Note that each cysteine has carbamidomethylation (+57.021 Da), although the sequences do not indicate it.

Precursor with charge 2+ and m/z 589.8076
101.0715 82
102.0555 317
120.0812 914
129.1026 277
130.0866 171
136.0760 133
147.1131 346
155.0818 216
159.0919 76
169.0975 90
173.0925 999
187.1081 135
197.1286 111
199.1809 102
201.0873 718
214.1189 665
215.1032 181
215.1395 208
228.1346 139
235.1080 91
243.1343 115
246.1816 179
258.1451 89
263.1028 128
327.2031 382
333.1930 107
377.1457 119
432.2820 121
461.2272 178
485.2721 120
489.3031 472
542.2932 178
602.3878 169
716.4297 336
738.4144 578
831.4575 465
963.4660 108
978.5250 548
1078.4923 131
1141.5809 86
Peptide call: AEFDNLGSVVK
P(correct): 0.99
Runners-up: none
Molecular formula: C52H83N13O18
Theoretical neutral mass: 1177.5979 Da
Error: +2.3 ppm
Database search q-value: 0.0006
Protein: Collagen alpha-1(XII) chain-like isoform X1 (LOC116294037, A0A6P8HM18)
Location: 850-860
Residues whose order the peaks leave open: A1-E2, S8-V9
Interpreted peaks:
- y1, 147.1131
- y2, 246.1816
- y4, 432.2820
- y5, 489.3031
- y6, 602.3878
- y7, 716.4297
- y8, 831.4575
- y9, 978.5250
- b2, 201.0873
- y1-H2O, 129.1026
- y1-NH3, 130.0866
- a2, 173.0925
- int(SV-H2O), 169.0975
- int(SV), 187.1081
- int(NL), 228.1346
- int(FD-CO), 235.1080
- int(LGS), 258.1451
- int(FD), 263.1028
- int(FDN), 377.1457
- imm. E, 102.0555
- imm. F, 120.0812

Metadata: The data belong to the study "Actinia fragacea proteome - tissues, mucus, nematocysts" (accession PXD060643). This sample is of Actinia fragacea origin. The sample: extract: SDT buffer protein extract, trypsin digest. Proteins were digested with trypsin. Instrument: Q Exactive HF, HCD.